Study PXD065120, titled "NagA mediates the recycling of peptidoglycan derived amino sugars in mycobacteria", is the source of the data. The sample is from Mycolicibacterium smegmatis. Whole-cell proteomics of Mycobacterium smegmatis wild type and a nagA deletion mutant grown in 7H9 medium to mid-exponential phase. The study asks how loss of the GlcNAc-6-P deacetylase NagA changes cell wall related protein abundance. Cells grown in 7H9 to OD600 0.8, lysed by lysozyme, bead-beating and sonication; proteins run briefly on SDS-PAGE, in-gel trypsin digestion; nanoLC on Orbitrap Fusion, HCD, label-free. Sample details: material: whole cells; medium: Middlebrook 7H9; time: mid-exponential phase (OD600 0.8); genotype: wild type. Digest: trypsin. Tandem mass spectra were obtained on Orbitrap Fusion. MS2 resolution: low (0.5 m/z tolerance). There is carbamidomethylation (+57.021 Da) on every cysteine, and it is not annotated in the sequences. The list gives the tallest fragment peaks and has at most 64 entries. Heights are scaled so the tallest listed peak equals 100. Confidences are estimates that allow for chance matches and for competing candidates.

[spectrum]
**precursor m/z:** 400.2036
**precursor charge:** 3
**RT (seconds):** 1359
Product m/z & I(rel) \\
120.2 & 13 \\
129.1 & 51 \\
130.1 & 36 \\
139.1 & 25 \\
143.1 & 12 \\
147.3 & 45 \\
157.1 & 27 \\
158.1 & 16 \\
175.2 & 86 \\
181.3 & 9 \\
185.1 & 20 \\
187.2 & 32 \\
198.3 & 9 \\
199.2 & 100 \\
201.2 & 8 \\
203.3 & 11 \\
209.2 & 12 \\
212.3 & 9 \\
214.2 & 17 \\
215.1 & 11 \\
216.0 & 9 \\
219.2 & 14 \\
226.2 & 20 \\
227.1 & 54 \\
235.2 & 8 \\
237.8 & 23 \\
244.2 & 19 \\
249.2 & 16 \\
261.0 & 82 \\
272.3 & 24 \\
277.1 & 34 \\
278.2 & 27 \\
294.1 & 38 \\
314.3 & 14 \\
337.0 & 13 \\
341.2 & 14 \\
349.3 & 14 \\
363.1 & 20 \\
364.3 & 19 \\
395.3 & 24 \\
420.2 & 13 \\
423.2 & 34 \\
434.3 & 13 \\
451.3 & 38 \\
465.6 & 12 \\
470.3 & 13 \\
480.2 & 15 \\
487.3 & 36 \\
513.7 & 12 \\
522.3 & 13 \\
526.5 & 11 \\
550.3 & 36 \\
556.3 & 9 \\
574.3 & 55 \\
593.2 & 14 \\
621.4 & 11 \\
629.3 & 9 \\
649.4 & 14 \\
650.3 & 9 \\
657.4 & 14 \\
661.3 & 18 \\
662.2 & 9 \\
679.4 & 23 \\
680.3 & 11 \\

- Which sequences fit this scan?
  RHEPEVFER (high)

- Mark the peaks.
  F immonium 120.2, a1 129.1, y1-18 157.1, y1 175.2, b3^2+ 212.3, b4^2+ 261.0, b2 294.1, b3 423.2, y3 451.3, y4 550.3, b5 649.4, y5 679.4, y5 M+1 680.3

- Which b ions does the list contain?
  b2, b3, b4 and b5.

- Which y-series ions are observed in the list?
  y1, y3, y4 and y5.

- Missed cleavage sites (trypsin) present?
  1, located after R1.